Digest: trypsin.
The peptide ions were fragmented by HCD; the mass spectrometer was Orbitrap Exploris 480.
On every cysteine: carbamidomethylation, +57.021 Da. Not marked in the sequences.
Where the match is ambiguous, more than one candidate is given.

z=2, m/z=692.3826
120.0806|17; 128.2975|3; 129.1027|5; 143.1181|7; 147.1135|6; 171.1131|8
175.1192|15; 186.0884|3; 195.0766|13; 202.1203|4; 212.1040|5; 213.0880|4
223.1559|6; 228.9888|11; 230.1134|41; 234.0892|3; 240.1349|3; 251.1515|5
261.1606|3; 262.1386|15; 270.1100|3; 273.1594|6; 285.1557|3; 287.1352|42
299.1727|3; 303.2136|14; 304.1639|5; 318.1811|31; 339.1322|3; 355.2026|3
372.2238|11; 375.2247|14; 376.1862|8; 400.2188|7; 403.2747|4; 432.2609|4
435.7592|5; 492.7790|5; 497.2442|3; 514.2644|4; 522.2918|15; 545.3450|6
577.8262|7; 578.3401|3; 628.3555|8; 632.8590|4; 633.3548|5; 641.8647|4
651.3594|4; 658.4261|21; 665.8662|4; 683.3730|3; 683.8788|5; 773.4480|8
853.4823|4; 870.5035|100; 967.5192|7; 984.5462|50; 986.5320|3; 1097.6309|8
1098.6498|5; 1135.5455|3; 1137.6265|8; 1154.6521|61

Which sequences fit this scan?
TQGLNPDILEKR (confident, 99%)

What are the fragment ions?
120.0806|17 [?]; 128.2975|3 [?]; 129.1027|5 [?]; 143.1181|7 [internal GL-CO]; 147.1135|6 [?]; 171.1131|8 [internal GL]
175.1192|15 [y1]; 186.0884|3 [internal QG]; 195.0766|13 [?]; 202.1203|4 [a2]; 212.1040|5 [b2-H2O]; 213.0880|4 [b2-NH3]
223.1559|6 [?]; 228.9888|11 [?]; 230.1134|41 [b2]; 234.0892|3 [?]; 240.1349|3 [?]; 251.1515|5 [?]
261.1606|3 [?]; 262.1386|15 [?]; 270.1100|3 [b3-NH3]; 273.1594|6 [?]; 285.1557|3 [internal GLN]; 287.1352|42 [b3]
299.1727|3 [internal QGL]; 303.2136|14 [y2]; 304.1639|5 [?]; 318.1811|31 [?]; 339.1322|3 [?]; 355.2026|3 [?]
372.2238|11 [a4]; 375.2247|14 [?]; 376.1862|8 [?]; 400.2188|7 [b4]; 403.2747|4 [?]; 432.2609|4 [y3]
435.7592|5 [y7++]; 492.7790|5 [y8++]; 497.2442|3 [?]; 514.2644|4 [b5]; 522.2918|15 [?]; 545.3450|6 [y4]
577.8262|7 [y10++]; 578.3401|3 [?]; 628.3555|8 [?]; 632.8590|4 [y11-H2O++]; 633.3548|5 [y11-H2O++ isotope]; 641.8647|4 [y11++]
651.3594|4 [?]; 658.4261|21 [y5]; 665.8662|4 [?]; 683.3730|3 [p-H2O++]; 683.8788|5 [p-NH3++]; 773.4480|8 [y6]
853.4823|4 [y7-NH3]; 870.5035|100 [y7]; 967.5192|7 [y8-NH3]; 984.5462|50 [y8]; 986.5320|3 [?]; 1097.6309|8 [y9]
1098.6498|5 [?]; 1135.5455|3 [?]; 1137.6265|8 [y10-NH3]; 1154.6521|61 [y10]